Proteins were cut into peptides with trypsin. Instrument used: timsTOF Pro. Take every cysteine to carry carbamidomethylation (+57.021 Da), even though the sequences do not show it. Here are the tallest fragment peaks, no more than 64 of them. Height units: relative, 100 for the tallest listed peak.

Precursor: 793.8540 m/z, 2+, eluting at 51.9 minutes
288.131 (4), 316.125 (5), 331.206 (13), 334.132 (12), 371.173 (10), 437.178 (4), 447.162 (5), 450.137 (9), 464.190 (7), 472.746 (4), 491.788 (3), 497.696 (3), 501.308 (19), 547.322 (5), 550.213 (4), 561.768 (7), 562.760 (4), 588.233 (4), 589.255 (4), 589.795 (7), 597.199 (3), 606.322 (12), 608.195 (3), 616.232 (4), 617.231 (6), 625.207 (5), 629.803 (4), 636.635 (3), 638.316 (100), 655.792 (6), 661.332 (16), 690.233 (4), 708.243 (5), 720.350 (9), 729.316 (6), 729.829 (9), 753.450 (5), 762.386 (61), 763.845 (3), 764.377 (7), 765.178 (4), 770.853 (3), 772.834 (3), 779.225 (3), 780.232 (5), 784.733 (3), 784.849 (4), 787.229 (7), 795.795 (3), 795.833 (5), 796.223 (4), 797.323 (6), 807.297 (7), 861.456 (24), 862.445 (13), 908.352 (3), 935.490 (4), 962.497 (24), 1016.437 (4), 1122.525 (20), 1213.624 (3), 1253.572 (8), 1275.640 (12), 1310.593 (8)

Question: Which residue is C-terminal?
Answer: R, arginine.

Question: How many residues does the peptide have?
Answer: Residue count: 14.

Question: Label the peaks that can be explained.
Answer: 316.13 is b3-H2O | 331.21 is y3 | 334.13 is b3 | 447.16 is b4-H2O | 472.75 is y9-H2O++ | 501.31 is y5 | 561.77 is y10++ | 625.21 is b5 | 655.79 is y12++ | 661.33 is y6 | 708.24 is b6-H2O | 762.39 is y7 | 784.85 is prec-H2O++ | 807.30 is b7-H2O | 861.46 is y8 | 908.35 is b8-H2O | 962.50 is y9 | 1122.53 is y10 | 1253.57 is y11 | 1310.59 is y12

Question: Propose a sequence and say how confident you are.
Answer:
#1 EFGMCTVTCGIGVR	99%